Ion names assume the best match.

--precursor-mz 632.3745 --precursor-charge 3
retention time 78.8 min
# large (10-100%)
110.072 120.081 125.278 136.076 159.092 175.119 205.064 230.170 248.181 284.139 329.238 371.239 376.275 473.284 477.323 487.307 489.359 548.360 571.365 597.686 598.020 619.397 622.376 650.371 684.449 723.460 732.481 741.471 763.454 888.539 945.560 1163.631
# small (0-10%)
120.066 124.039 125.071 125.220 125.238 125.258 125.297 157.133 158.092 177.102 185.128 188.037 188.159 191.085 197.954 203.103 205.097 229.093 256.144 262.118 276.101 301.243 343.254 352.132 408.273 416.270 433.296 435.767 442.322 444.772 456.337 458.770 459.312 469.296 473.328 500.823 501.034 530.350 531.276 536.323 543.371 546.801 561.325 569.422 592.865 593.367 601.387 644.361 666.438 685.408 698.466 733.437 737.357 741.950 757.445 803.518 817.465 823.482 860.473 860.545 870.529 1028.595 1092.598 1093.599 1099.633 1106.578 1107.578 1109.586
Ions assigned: 376.28 -> y1 +K(tmt) | 477.32 -> y2 +T | 548.36 -> y3 +A | 619.40 -> y4 +A | 732.48 -> y5 +I | 803.52 -> y6 +A | 329.24 -> b1 +(tmt)-V | 442.32 -> b2 +L | 571.37 -> b3 +E | 684.45 -> b4 +I | 741.47 -> b5 +G | 888.54 -> b6 +F | 945.56 -> b7 +G | 1092.60 -> b8 +M(ox) | 1163.63 -> b9 +A | 459.31 -> y2-H2O | 530.35 -> y3-H2O | 601.39 -> y4-H2O | 666.44 -> b4-H2O | 723.46 -> b5-H2O | 870.53 -> b6-H2O | 1028.60 -> b8-CH4SO | 1099.63 -> b9-CH4SO | 301.24 -> a1 | 543.37 -> a3 | 860.55 -> a6 | 157.13 -> internal-AI-CO | 177.10 -> internal-GF-CO | 185.13 -> internal-AI | 205.06 -> internal-GM(ox) | 205.10 -> internal-GF | 262.12 -> internal-GFG | 276.10 -> internal-GM(ox)A | 352.13 -> internal-FGM(ox) | 120.08 -> immonium F | 230.17 -> tag ion | 1093.60 -> b8 iso1
Call: (tmt)-VLEIGFGM(ox)AIAATK(tmt) (0.99)
Mods: a TMT 6/10/11-plex tag on the N-terminus, oxidation on M8 and a TMT 6/10/11-plex tag on K14
Theoretical neutral mass: 1894.1004 Da
Mass error: +0.7 ppm
Intensity explained: 58%
Cleavages seen: 13 of 13
Neutral mass: 1894.102 Da
Residues the ladder does not order: none

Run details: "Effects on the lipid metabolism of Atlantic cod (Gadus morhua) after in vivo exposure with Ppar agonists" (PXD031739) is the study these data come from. Sample source (organism): Gadus morhua. Sample details: material: liver. Digest: trypsin. MS/MS on Q Exactive, fragmentation by HCD.